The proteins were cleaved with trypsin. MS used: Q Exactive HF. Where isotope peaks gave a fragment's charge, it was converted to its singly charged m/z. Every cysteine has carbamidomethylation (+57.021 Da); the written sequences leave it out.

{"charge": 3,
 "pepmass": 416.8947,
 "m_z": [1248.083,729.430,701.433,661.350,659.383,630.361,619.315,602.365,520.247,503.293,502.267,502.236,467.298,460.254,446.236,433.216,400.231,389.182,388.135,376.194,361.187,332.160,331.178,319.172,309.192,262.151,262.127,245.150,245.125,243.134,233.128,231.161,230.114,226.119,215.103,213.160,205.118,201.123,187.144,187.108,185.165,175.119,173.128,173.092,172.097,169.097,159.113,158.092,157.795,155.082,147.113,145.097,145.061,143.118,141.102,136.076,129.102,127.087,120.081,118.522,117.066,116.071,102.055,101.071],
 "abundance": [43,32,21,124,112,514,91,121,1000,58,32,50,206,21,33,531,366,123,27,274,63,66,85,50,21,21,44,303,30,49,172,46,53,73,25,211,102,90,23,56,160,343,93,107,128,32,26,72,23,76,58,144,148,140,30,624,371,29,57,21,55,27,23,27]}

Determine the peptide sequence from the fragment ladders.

Converting the precursor at m/z 416.8947 (3+) to neutral mass gives 1247.662 Da.

y series, C-terminal residue first, counted from water plus a proton (19.018):
y1 175.119: +156.101 = R
y2 262.151: +87.032 = S
y3 319.172: +57.021 = G
y4 376.194: +57.022 = G
y5 433.216: +57.022 = G
y6 520.247: +87.031 = S
y7 619.315: +99.068 = V
Last y ion to whole peptide (MH+): 629.35 = residues left unassigned

b ions, from the N-terminus, starting at a proton (1.007):
b 467.298: +466.291 = residues left unassigned
b 630.361: +163.063 = Y
b 729.430: +99.069 = V

Together the steps give <466.291>YVSGGGSR, with each open stretch written as its mass.

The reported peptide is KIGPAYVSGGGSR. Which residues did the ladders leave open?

The gap of 466.291 is KIGPA, calculated 466.290.
Calculated mass 1247.662 Da; observed 1247.662 Da.

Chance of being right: 0.99
Assigned peaks:
| m/z | ion |
|---|---|
| 117.066 | internal SG-28 |
| 127.087 | internal GP-28 |
| 136.076 | immonium Y |
| 141.102 | b3-18^2 |
| 145.061 | internal SG |
| 155.082 | internal GP |
| 158.092 | y1-17 |
| 159.113 | internal VS-28 |
| 169.097 | internal PA |
| 175.119 | y1 |
| 187.108 | internal VS |
| 226.119 | internal GPA |
| 245.125 | y2-17 |
| 262.151 | y2 |
| 319.172 | y3 |
| 332.160 | internal PAY |
| 376.194 | y4 |
| 389.182 | internal GPAY |
| 433.216 | y5 |
| 467.298 | b5 |
| 502.236 | y6-18 |
| 520.247 | y6 |
| 602.365 | a6 |
| 619.315 | y7 |
| 630.361 | b6 |
| 701.433 | a7 |
| 729.430 | b7 |